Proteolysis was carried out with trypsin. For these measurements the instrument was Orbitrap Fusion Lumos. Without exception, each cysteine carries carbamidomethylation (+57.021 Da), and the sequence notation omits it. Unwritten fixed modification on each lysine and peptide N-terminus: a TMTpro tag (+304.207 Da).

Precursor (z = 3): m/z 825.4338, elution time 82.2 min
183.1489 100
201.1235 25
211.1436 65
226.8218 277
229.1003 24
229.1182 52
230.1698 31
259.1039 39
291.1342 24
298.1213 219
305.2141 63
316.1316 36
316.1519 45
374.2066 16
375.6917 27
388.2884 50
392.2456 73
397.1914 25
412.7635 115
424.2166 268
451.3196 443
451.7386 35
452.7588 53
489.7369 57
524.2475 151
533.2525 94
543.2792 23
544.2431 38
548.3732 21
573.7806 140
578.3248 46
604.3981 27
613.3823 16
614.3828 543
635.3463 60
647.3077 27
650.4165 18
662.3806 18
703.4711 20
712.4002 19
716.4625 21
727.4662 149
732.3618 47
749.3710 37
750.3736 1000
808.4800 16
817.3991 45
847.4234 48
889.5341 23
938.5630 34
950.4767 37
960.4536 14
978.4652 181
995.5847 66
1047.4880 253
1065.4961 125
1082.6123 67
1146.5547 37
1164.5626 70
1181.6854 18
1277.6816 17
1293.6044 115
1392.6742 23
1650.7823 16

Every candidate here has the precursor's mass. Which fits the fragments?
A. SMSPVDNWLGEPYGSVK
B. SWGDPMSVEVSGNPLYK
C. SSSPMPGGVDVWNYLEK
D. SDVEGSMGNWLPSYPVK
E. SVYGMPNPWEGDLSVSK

The peptide is SWGDPMSVEVSGNPLYK (B). b and y ions matched in the spectrum: 2 for A, 19 for B, 2 for C, 2 for D and 2 for E.

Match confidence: 99%
Ions assigned: 183.1489 internal PL-CO, 201.1235 internal VE-CO, 211.1436 internal PL, 229.1003 internal PM, 229.1182 internal VE, 259.1039 internal SGN, 298.1213 internal PMS-H2O, 305.2141 whole tag, 316.1316 internal PMS, 316.1519 internal SVE, 374.2066 internal PLY, 392.2456 b1+, 412.7635 y4++, 451.3196 y1+, 544.2431 internal PMSVE, 578.3248 b2+, 614.3828 y2+, 635.3463 b3+, 727.4662 y3+, 732.3618 b4-H2O+, 750.3736 b4+, 847.4234 b5+, 938.5630 y5+, 950.4767 a6+, 960.4536 b6-H2O+, 978.4652 b6+, 995.5847 y6+, 1047.4880 b7-H2O+, 1065.4961 b7+, 1082.6123 y7+, 1146.5547 b8-H2O+, 1164.5626 b8+, 1181.6854 y8+, 1293.6044 b9+, 1392.6742 b10+, 1650.7823 b13+